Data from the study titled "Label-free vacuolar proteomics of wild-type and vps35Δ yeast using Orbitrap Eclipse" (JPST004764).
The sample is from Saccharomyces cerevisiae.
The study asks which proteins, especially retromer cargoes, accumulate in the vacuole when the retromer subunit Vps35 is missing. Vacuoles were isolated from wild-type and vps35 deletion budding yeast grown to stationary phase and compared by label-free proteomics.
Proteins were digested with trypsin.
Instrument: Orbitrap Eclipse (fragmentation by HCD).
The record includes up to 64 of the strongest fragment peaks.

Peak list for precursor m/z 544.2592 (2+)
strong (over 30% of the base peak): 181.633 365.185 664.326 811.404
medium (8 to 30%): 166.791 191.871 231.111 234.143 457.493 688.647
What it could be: {"EFFDAIMSK": "99%"}
Elemental formula: C50H74N10O15S; Calculated mass: 1086.5056 Da; Cleavages seen: 4 of 8; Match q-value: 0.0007; Protein match: Intermembrane lipid transfer protein VPS13 (VPS13, Q07878); Organism: Saccharomyces cerevisiae; Neutral mass: 1086.504 Da; Stretches of unproven order: E1-F2, D4-I6, S8-K9
Annotation:
mz,ion
234.143,y2
365.185,y3
664.326,y6
811.404,y7